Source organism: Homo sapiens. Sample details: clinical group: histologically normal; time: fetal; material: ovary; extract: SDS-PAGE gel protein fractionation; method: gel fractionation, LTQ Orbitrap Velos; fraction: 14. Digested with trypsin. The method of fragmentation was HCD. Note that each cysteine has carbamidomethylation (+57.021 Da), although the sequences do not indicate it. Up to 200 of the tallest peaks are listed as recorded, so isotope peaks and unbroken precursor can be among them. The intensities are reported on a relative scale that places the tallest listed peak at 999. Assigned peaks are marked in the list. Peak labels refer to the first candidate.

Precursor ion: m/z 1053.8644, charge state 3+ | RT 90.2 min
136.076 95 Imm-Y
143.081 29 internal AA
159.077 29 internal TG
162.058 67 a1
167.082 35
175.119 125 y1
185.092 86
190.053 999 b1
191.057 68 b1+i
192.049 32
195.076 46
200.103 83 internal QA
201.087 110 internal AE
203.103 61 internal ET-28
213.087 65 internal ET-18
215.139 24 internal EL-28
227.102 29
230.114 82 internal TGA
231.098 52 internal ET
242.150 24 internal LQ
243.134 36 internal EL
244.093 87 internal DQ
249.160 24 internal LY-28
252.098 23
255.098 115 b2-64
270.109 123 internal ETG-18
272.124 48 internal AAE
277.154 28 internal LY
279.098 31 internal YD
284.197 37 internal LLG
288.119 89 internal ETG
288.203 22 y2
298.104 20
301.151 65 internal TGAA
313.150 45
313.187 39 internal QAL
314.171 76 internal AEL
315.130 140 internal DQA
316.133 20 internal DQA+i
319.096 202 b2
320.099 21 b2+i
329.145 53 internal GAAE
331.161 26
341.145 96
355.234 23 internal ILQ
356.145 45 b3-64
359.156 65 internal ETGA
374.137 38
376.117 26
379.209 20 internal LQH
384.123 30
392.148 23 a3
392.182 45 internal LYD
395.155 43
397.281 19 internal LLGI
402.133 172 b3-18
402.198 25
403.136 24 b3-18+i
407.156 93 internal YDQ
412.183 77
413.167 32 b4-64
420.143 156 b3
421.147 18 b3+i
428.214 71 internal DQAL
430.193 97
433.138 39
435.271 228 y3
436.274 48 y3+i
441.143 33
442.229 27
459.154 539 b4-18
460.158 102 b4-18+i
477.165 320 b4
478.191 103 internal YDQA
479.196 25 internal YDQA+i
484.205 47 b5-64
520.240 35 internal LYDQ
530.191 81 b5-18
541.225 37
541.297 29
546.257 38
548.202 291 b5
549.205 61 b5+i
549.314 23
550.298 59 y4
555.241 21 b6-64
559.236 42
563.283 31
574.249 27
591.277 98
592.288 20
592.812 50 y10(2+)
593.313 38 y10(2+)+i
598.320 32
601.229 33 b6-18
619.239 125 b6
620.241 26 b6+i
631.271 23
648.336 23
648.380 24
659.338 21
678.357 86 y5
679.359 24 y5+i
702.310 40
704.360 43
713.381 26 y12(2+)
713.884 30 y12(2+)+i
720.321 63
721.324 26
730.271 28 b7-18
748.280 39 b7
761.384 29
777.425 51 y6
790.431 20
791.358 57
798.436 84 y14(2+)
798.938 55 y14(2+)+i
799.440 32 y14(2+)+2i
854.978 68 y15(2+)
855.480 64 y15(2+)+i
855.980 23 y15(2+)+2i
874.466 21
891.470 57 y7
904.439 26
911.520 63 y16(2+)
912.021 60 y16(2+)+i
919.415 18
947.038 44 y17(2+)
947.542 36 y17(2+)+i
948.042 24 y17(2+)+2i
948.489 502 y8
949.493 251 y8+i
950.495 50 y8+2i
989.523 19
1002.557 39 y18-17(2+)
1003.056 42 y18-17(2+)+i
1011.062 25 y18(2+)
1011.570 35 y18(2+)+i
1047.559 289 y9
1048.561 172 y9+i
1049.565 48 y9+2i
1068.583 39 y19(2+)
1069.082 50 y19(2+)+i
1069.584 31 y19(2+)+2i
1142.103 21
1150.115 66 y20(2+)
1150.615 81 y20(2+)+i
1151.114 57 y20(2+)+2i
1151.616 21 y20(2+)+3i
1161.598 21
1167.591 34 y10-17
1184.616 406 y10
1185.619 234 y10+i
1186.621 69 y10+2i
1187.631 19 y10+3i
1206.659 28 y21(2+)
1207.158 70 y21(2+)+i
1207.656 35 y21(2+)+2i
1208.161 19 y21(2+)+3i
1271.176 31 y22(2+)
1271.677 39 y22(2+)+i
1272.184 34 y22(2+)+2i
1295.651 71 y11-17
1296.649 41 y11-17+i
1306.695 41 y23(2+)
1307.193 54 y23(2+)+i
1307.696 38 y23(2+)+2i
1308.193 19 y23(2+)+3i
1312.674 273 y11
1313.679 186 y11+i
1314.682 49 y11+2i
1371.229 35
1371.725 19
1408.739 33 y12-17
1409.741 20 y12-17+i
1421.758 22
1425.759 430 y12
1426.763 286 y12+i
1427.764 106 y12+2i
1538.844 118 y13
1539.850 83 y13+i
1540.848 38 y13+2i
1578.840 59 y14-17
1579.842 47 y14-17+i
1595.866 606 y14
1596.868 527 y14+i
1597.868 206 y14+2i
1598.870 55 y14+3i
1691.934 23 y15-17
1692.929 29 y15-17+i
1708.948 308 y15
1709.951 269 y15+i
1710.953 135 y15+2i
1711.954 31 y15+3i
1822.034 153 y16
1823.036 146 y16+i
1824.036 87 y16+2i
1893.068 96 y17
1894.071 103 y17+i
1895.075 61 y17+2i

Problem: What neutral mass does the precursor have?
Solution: 3158.571 Da; that is (m/z − 1.00728) times 3.

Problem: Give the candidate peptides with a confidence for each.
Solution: {"(+42.01)-M(+15.99)ETGAAELYDQALLGILQHVGNVQDFLR": "99%"}

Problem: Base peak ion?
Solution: The peak at m/z 190.053 is assigned to b1, which represents the first residue (M), charge 1+.

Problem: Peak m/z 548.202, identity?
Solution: m/z 548.202 is labelled b5, which refers to the first 5 residues (METGA), charge 1+.